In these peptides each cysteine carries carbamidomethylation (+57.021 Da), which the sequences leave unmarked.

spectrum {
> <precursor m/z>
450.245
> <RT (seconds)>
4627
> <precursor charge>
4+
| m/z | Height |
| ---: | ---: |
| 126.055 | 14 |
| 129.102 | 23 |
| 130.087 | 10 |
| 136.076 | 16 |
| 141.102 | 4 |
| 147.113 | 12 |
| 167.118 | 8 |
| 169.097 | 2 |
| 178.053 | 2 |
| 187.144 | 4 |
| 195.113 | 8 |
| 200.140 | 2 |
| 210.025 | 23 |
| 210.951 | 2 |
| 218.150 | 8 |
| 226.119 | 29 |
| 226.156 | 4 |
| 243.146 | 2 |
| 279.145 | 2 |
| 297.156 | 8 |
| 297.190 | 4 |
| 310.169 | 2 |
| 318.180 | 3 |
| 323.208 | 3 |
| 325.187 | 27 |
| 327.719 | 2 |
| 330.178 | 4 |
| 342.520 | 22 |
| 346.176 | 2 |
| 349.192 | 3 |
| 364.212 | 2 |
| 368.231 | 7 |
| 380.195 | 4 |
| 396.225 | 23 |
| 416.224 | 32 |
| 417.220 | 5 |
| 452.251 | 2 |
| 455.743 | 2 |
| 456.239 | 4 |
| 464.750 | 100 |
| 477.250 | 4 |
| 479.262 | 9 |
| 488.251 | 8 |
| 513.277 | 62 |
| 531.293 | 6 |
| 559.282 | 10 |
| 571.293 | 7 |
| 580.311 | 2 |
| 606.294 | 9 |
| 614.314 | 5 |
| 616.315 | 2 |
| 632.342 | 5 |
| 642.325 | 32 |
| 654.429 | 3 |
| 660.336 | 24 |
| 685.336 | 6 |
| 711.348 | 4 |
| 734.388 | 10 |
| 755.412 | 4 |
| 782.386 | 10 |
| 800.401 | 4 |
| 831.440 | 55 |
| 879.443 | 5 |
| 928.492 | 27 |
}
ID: APQVYTIPPPKEQMAK
Match confidence: confident
Modifications: none
Calculated monoisotopic mass: 1796.9495 Da
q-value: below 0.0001
Fragment ions: {"129.102": "y1-18", "130.087": "y1-17", "136.076": "immonium Y", "141.102": "a2", "147.113": "y1", "167.118": "PP-28 internal", "169.097": "b2", "195.113": "PP internal", "200.140": "y2-18", "218.150": "y2", "226.119": "PQ internal", "226.156": "PK internal", "279.145": "b3-18", "297.156": "b3", "310.169": "y8^3+", "323.208": "PPK internal", "325.187": "PQV internal", "342.520": "y9^3+", "349.192": "y3", "368.231": "a4", "396.225": "b4", "416.224": "y7^2+", "452.251": "PPKE internal", "455.743": "y8-18^2+", "456.239": "y8-17^2+", "464.750": "y8^2+", "477.250": "y4", "488.251": "PQVY internal", "513.277": "y9^2+", "580.311": "PPKEQ internal", "606.294": "y5", "632.342": "a6", "642.325": "b6-18", "660.336": "b6", "685.336": "PKEQMA internal", "711.348": "PPKEQM internal", "734.388": "y6", "755.412": "b7-18", "831.440": "y7", "928.492": "y8"}

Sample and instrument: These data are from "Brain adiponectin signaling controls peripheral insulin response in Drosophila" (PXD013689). Material from Drosophila melanogaster was analysed. Conditions of this sample: material: whole larvae lysate; extract: anti-Myc immunoprecipitation. Digestion protease: trypsin. The peptides were measured on Q Exactive.